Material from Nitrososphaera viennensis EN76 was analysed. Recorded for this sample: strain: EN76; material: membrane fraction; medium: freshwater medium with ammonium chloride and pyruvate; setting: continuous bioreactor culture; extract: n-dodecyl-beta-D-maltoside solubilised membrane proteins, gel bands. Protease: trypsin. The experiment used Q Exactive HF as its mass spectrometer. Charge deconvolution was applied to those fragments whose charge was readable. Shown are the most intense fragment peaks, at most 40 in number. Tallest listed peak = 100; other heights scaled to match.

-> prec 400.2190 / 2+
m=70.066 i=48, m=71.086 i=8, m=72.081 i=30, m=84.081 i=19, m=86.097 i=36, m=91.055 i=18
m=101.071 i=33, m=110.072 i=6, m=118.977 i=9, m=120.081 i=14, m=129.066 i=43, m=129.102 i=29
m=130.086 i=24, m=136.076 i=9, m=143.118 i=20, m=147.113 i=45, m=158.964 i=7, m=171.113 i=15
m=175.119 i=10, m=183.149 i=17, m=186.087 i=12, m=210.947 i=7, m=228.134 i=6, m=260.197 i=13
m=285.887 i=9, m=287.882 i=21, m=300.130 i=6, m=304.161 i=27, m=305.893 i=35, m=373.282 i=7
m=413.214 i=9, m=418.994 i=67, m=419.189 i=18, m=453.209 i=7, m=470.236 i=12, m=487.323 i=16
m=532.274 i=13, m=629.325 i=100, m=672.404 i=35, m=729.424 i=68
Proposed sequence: VAPIDER
Confidence in the match: firm, 99%
PTMs: none
Molecular formula: C34H58N10O12
Precursor error: -0.2 ppm
Matched intensity: 34%
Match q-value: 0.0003
Order not fixed by the main ion series: V1-A2
Fragment matches: y5 (629.325) | Imm-P (70.066) | Imm-L/I (86.097) | Imm-V (72.081) | y2 (304.161) | a2 (143.118) | y3 (419.189) | b2 (171.113) | y4 (532.274) | y1 (175.119)